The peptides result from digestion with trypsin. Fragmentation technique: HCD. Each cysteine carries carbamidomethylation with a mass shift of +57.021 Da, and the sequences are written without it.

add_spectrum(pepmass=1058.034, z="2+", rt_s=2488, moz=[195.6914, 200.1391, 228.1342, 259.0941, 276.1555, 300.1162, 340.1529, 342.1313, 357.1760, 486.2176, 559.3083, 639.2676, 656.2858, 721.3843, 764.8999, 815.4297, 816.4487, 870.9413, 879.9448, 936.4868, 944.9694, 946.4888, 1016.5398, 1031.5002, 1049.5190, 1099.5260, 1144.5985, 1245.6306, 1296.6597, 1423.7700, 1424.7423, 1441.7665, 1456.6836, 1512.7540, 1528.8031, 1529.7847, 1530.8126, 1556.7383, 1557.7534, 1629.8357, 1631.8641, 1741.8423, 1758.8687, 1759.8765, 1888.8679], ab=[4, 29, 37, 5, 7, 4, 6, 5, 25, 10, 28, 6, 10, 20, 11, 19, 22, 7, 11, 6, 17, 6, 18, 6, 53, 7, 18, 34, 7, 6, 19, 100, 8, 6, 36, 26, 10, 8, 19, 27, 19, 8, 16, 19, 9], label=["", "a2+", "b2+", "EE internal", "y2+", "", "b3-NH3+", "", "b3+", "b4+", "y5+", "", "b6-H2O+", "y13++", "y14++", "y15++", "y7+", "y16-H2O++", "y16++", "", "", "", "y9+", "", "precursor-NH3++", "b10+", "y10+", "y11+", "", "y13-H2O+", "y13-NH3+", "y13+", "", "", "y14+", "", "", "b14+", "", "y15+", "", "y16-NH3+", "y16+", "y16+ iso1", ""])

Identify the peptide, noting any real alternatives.
1) NLEETSPVTQAERTPSVEK: 99%

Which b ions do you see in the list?
b2, b3, b4, b10 and b14.

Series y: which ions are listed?
y2, y5, y7, y9, y10, y11, y13, y14, y15 and y16.